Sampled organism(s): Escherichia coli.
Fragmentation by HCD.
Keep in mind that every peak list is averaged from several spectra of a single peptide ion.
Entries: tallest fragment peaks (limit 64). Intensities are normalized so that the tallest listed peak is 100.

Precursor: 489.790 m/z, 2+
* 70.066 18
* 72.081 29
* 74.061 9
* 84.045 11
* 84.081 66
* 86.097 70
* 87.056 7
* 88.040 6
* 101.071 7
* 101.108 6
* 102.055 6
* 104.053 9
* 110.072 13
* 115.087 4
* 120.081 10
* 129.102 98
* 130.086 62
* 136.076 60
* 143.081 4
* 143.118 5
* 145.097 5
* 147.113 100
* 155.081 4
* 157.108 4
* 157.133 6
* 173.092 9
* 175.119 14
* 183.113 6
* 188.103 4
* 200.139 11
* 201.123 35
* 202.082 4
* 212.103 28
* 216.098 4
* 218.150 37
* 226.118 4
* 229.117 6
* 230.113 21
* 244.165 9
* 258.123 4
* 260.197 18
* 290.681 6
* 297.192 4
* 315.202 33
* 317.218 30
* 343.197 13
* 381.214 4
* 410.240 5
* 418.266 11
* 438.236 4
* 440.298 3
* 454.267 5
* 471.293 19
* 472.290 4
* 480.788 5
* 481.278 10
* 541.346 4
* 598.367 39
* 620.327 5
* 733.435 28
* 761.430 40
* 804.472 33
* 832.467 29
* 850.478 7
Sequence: RLGLTGYAK
Assignment confidence: secure
Modifications: none | Chemical formula: C44H75N13O12 | Monoisotopic mass: 977.5658 Da | Share of listed intensity explained: 65% | Protein match: Acylphosphatase (yccX, P0AB65) | Organism: Escherichia coli
Fragment assignments: y1 +K (147.11), y2 +A (218.15), y3 +Y (381.21), y4 +G (438.24), b4 (440.30), b5 +T (541.35), b6 +G (598.37), b7 +Y (761.43), b8 +A (832.47), y1-18 (129.10), y1-17 (130.09), y2-18 (200.14), y2-17 (201.12), b6-18^2 (290.68), a7 (733.44), a8 (804.47), p-18^2 (480.79), p-17^2 (481.28), immonium T (74.06), immonium K-17 (84.08), immonium L/I (86.10), immonium K (101.11), immonium Y (136.08)